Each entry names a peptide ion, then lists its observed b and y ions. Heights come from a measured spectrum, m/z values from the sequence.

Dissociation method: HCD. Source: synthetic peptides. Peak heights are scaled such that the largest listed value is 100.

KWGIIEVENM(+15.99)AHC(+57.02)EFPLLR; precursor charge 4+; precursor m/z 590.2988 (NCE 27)
175.119 7 y1
249.674 14 y4^2+
364.211 7 b6^2+
485.287 61 b4
498.340 41 y4
536.274 5 y8^2+
544.594 12 y13^3+
571.792 21 y9^2+
598.371 61 b5
645.310 12 y10^2+
702.332 80 y11^2+
727.414 74 b6
766.853 100 y12^2+
816.387 66 y13^2+
826.482 13 b7
857.390 16 b14^2+
880.908 23 y14^2+
930.924 9 b15^2+
934.482 8 y7
1071.540 8 y8

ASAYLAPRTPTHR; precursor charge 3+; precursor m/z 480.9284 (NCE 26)
159.076 14 b2
175.119 4 y1
207.116 5 y3^2+
230.114 2 b3
393.177 2 b4
432.744 15 y7^2+
468.262 39 y8^2+
506.261 1 b5
510.278 1 y4
524.804 66 y9^2+
606.336 68 y10^2+
641.854 100 y11^2+
685.370 31 y12^2+

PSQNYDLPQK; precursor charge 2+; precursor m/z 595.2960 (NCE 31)
147.113 13 y1
185.092 19 b2
275.171 9 y2
313.151 9 b3
372.224 100 y3
427.194 10 b4
485.308 39 y4
503.254 2 y8^2+
590.257 8 b5
600.335 18 y5
705.284 24 b6
763.398 17 y6
818.368 11 b7
877.441 31 y7
1005.500 17 y8
1092.532 49 y9

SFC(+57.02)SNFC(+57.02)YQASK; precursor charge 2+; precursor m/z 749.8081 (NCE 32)
147.113 27 y1
234.145 64 y2
235.108 60 b2
305.182 72 y3
395.138 32 b3
433.241 49 y4
482.170 5 b4
596.304 63 y5
632.758 9 y10^2+
743.282 8 b6
756.334 100 y6
903.403 72 y7
1017.446 61 y8
1104.478 94 y9
1264.509 64 y10

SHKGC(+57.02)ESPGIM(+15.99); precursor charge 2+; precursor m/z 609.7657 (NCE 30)
166.053 100 y1
225.098 35 b2
279.137 24 y2
336.159 9 y3
353.193 6 b3
410.215 19 b4
433.212 71 y4
470.701 29 b9^2+
520.244 9 y5
527.243 28 b10^2+
570.245 5 b5
699.288 17 b6
786.320 41 b7
940.394 31 b9
994.433 10 y9
1053.478 45 b10

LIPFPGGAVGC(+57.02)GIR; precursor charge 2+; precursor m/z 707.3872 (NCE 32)
175.119 2 y1
227.175 6 b2
324.228 2 b3
345.224 1 y3
471.297 1 b4
472.243 97 y10^2+
505.255 1 y4
545.777 11 y11^2+
562.277 11 y5
594.303 6 y12^2+
650.845 1 y13^2+
661.345 6 y6
732.382 3 y7
789.404 8 y8
846.425 20 y9
943.478 100 y10
1090.546 6 y11
1187.599 29 y12

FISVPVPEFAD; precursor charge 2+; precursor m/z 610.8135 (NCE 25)
134.045 6 y1
205.082 22 y2
261.160 14 b2
348.192 7 b3
352.150 11 y3
447.260 8 b4
578.246 100 y5
643.381 12 b6
774.367 27 y7
869.477 19 b8
873.435 5 y8
1016.545 8 b9

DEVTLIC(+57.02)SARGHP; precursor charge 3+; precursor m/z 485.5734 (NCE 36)
116.071 89 y1
245.077 100 b2
344.145 5 b3
392.680 12 y7^2+
449.222 22 y8^2+
505.764 12 y9^2+
537.289 5 y5
556.287 11 y10^2+
624.321 26 y6
784.352 70 y7
897.436 44 y8
1010.520 11 y9

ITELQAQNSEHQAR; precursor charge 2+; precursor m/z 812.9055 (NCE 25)
175.119 21 y1
215.139 15 b2
246.156 23 y2
344.182 45 b3
374.215 29 y3
457.266 29 b4
511.274 28 y4
520.747 4 y9^2+
584.776 25 y10^2+
585.324 25 b5
640.316 14 y5
641.318 59 y11^2+
656.361 14 b6
705.840 55 y12^2+
727.348 32 y6
756.363 41 y13^2+
784.420 11 b7
841.391 49 y7
898.463 8 b8
969.450 55 y8
985.495 6 b9
1040.487 100 y9
1114.537 6 b10
1168.545 55 y10
1251.596 17 b11
1281.629 13 y11
1379.655 15 b12
1410.672 10 y12
1450.692 18 b13

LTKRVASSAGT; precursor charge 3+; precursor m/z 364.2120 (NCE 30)
120.066 100 y1
172.121 1 b3^2+
177.087 22 y2
215.139 24 b2
250.171 5 b4^2+
299.705 1 b5^2+
335.224 3 b6^2+
374.701 2 y8^2+
378.740 8 b7^2+
422.256 14 b8^2+
438.749 2 y9^2+
457.775 8 b9^2+
486.285 3 b10^2+
499.335 4 b4
598.404 3 b5
669.441 6 b6
756.473 5 b7
843.505 7 b8
876.490 1 y9

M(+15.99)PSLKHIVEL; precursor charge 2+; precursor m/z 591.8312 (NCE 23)
132.102 28 y1
245.095 17 b2
261.145 19 y2
461.763 54 b8^2+
526.284 100 b9^2+
823.449 17 b7
922.518 45 b8

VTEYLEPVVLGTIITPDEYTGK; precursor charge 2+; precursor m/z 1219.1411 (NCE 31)
147.113 2 y1
201.123 8 b2
204.134 5 y2
305.182 13 y3
330.166 18 b3
468.245 11 y4
493.229 17 b4
597.288 14 y5
712.315 4 y6
735.356 18 b6
809.368 100 y7
832.409 6 b7
910.415 56 y8
931.477 8 b8
1023.499 35 y9
1030.546 6 b9
1136.583 14 y10
1143.630 3 b10
1237.631 9 y11
1294.652 41 y12
1407.737 26 y13
1506.805 11 y14
1605.873 3 y15
1702.926 45 y16
1831.969 5 y17
1945.053 2 y18

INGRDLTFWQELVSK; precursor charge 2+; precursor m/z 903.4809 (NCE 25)
147.113 14 y1
234.145 100 y2
333.213 32 y3
446.297 28 y4
669.368 16 b6
680.836 90 b11^2+
703.398 16 y6
737.378 47 b12^2+
770.416 16 b7
786.912 28 b13^2+
830.428 14 b14^2+
889.478 19 y7
917.484 32 b8
1103.563 32 b9
1231.622 13 b10
1360.664 50 b11
1473.749 58 b12
1572.817 82 b13
1659.849 13 b14

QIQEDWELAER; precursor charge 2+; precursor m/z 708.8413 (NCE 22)
175.119 14 y1
242.150 44 b2
304.162 23 y2
370.208 11 b3
375.199 51 y3
488.283 39 y4
499.251 5 b4
588.270 43 y9^2+
614.278 6 b5
617.325 49 y5
644.812 8 y10^2+
800.357 1 b6
803.405 54 y6
918.432 63 y7
929.400 4 b7
1042.484 3 b8
1047.474 72 y8
1113.521 3 b9
1175.533 100 y9
1242.564 2 b10
1288.617 3 y10